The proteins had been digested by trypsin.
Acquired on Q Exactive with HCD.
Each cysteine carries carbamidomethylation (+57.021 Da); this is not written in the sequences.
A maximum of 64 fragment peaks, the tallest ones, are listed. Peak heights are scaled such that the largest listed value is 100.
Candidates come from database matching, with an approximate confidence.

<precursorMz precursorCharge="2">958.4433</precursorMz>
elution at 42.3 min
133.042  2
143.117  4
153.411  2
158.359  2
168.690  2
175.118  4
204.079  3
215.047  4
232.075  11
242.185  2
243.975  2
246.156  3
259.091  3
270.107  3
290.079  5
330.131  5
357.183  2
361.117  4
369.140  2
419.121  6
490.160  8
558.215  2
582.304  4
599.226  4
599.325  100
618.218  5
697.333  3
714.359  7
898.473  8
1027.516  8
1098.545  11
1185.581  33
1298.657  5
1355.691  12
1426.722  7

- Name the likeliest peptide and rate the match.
  ACEEAGISAEAIDPQQAR - very strong, 99%

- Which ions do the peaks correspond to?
  Imm-C(cam) (133.04) | y1+ (175.12) | a2+ (204.08) | b2+ (232.08) | y2+ (246.16) | int. EE (259.09) | int. CE (290.08) | int. EEA (330.13) | b3+ (361.12) | int. CEE (419.12) | b4+ (490.16) | y5-NH3+ (582.30) | y5+ (599.33) | b6+ (618.22) | y6+ (714.36) | y8+ (898.47) | y9+ (1027.52) | y10+ (1098.55) | y11+ (1185.58) | y12+ (1298.66) | y13+ (1355.69) | y14+ (1426.72)

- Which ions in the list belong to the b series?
  b2, b3, b4 and b6.

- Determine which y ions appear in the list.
  y1, y2, y5, y6, y8, y9, y10, y11, y12, y13 and y14.

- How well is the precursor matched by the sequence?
  theoretical_mz=958.4444; error=-1.1 ppm.

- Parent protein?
  Anaerobic glycerol-3-phosphate dehydrogenase subunit A (glpA, P0A9C1), residues 110 to 127.